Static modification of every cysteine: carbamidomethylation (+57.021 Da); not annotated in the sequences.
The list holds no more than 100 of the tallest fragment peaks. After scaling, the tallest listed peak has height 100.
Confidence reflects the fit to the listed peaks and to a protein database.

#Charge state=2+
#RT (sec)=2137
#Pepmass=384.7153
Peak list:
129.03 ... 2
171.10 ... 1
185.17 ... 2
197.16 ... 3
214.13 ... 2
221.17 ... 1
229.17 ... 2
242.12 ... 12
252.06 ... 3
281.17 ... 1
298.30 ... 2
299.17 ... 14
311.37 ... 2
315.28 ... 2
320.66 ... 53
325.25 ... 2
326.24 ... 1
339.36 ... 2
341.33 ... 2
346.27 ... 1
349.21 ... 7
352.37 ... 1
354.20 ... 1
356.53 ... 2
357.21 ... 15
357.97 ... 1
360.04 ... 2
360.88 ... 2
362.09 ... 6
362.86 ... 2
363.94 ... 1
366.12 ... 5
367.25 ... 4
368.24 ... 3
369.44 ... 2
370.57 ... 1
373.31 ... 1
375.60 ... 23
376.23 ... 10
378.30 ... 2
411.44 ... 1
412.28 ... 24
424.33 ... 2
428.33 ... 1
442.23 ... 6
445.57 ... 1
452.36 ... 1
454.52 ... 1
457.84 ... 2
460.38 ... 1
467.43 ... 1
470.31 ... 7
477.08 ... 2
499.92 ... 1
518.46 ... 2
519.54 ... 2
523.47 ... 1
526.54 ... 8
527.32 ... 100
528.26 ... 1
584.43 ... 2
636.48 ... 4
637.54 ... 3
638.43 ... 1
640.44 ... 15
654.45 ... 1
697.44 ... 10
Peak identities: 185.17 (y1 +R[Label:13C(6)15N(4)]); 299.17 (y2 +N); 412.28 (y3 +I); 527.32 (y4 +D); 640.44 (y5 +I); 320.66 (y5++); 697.44 (y6 +G); 349.21 (y6++); 129.03 (b2 +AG); 242.12 (b3 +I); 357.21 (b4 +D); 470.31 (b5 +I); 375.60 (p-H2O++); 528.26 (y4 iso1)
Top candidate: AGIDINR[Label:13C(6)15N(4)], secure
PTMs: a heavy SILAC label on R7; Elemental formula: C25[13C]6H55N7[15N]4O11; Precursor mass error: -0.6 ppm; Explained intensity: 71%; Cleavages seen: 6 of 6; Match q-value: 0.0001; From protein: Large ribosomal subunit protein bL20 (rplT, A6QHL2); Organism: Staphylococcus aureus; Order taken from the database: none

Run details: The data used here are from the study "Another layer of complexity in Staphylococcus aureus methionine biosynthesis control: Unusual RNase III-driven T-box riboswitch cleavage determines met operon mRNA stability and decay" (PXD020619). The sample analysed here came from Staphylococcus aureus subsp. aureus str. Newman. Proteins were proteolysed with trypsin. The fragments were produced by CID. Expect fragment mass errors of up to 0.5 m/z.